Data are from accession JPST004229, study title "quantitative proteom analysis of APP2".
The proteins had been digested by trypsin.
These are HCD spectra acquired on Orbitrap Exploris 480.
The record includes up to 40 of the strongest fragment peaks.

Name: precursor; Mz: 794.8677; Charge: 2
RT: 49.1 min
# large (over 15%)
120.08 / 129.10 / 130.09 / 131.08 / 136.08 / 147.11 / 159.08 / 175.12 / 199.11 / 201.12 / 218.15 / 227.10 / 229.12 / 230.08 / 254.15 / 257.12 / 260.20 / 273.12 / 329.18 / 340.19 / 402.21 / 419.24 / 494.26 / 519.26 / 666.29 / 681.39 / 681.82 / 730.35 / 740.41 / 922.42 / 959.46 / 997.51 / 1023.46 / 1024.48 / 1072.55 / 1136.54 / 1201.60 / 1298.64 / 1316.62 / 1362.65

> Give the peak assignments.
- 147.11: y1 +K
- 218.15: y2 +A
- 494.26: y4 +FE
- 740.41: y6 +FV
- 997.51: y8 +EQ
- 1201.60: y10 +GF
- 1316.62: y11 +D
- 159.08: b2 +SA
- 273.12: b3 +N
- 129.10: y1-H2O
- 130.09: y1-NH3
- 201.12: y2-NH3
- 329.18: y3-H2O
- 131.08: a2
- 230.08: int(ND)
- 120.08: imm F

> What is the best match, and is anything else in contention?
SANDGFEQFVFEAK
How sure: 99%

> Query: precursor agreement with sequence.
The deviation from the calculated m/z of 794.8675 is +0.2 ppm.

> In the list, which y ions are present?
y1, y2, y4, y6, y8, y10 and y11.

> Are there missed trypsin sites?
Missed cleavages: none.

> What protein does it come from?
Replicase polyprotein 1ab protein (AXX17_At2g42460, A0A178VWG8), residues 54 to 67; number of other genes with the same peptide: 2.